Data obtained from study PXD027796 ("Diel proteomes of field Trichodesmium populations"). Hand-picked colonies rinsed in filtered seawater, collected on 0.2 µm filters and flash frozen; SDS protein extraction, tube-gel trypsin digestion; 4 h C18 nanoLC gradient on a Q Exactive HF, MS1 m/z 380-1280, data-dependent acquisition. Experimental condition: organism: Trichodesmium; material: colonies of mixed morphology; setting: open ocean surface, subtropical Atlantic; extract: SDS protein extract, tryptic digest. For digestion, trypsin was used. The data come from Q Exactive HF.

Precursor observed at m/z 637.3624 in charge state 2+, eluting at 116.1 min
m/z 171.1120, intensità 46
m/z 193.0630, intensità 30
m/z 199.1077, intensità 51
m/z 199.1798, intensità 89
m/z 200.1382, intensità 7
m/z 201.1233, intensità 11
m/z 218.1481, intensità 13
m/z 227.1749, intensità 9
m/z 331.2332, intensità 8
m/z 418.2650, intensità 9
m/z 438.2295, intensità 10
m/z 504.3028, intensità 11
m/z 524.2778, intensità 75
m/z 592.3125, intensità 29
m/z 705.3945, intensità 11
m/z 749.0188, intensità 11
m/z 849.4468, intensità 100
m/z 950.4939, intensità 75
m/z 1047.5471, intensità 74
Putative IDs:
#1 LIPTGSIC[+71.0371]SIAK, probable
Mods: propionamide on C8; Elemental formula: C56H100N14O17S; Calculated monoisotopic mass: 1272.7112 Da; Precursor error: -0.7 ppm; Cleavages seen: 8 of 11; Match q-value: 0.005
Peaks accounted for: 171.1120 -> int(PT-CO), 199.1077 -> int(PT), 199.1798 -> a2, 200.1382 -> y2-H2O, 201.1233 -> y2-NH3, 218.1481 -> y2, 227.1749 -> b2, 331.2332 -> y3, 418.2650 -> y4, 524.2778 -> y10++, 592.3125 -> y5, 705.3945 -> y6, 849.4468 -> y8, 950.4939 -> y9, 1047.5471 -> y10